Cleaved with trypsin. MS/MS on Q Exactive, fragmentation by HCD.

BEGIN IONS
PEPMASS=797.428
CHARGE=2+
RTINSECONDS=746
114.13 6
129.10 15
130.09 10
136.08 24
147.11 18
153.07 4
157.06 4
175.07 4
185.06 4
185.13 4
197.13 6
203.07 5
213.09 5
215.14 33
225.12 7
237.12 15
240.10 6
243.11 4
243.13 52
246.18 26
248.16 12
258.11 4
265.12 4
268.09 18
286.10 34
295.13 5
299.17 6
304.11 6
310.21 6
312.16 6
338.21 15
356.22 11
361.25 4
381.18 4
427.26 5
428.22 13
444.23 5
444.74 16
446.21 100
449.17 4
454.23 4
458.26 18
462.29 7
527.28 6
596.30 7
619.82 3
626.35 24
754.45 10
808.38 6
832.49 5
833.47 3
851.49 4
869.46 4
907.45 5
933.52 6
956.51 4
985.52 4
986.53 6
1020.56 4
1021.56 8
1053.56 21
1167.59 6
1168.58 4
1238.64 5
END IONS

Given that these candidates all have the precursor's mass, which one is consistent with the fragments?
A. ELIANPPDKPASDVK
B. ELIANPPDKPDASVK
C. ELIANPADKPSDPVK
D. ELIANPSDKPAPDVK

Best fit: D

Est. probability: 99%
Fragment annotation:
129.10: y1-18
130.09: y1-17
147.11: y1
215.14: a2
225.12: b2-18
243.13: b2
246.18: y2
299.17: internal IAN
312.16: internal PDV
338.21: b3-18
356.22: b3
381.18: internal PAPD
427.26: b4
428.22: internal PSDK
458.26: y4
527.28: y10^2
596.30: internal PSDKPA
619.82: y12^2
626.35: y6
754.45: y7
956.51: y9
1053.56: y10
1167.59: y11
1238.64: y12